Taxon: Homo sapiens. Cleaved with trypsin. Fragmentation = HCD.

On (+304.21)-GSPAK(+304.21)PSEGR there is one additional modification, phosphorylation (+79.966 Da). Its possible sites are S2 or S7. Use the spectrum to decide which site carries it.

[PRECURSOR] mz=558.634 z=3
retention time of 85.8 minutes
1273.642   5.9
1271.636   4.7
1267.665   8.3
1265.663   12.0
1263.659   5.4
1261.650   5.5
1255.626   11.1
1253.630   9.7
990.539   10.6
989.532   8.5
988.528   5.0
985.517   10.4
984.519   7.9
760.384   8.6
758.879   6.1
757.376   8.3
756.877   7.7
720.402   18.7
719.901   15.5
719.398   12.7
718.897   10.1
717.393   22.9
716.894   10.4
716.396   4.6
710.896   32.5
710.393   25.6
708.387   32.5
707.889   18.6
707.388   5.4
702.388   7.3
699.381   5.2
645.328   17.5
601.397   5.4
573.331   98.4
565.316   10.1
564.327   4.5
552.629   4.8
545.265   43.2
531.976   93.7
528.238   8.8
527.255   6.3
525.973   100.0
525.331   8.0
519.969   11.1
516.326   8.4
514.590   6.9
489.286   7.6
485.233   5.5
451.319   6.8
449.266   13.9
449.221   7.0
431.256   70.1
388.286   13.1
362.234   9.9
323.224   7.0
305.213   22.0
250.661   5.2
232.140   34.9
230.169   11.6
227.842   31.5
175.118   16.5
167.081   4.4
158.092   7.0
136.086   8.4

The modified site is S2, giving (+304.21)-GS(+79.97)PAK(+304.21)PSEGR. A modification at S2 accounts for y5 at 545.265, b5++ at 565.316 and y8++ at 573.331, whereas one at S7 does not.

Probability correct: 99%
Interpreted peaks: 175.118 is y1, 232.140 is y2, 545.265 is y5, 489.286 is y6++, 573.331 is y8++, 362.234 is b1, 565.316 is b5++, 158.092 is y1-NH3, 527.255 is y5-H2O, 528.238 is y5-NH3, 564.327 is y8-H2O++, 431.256 is b2-H3PO4, 516.326 is b5-H3PO4++, 525.973 is parent-H3PO4+++, 552.629 is parent-H2O+++, 601.397 is internal PAK(+304.21), 305.213 is intact tag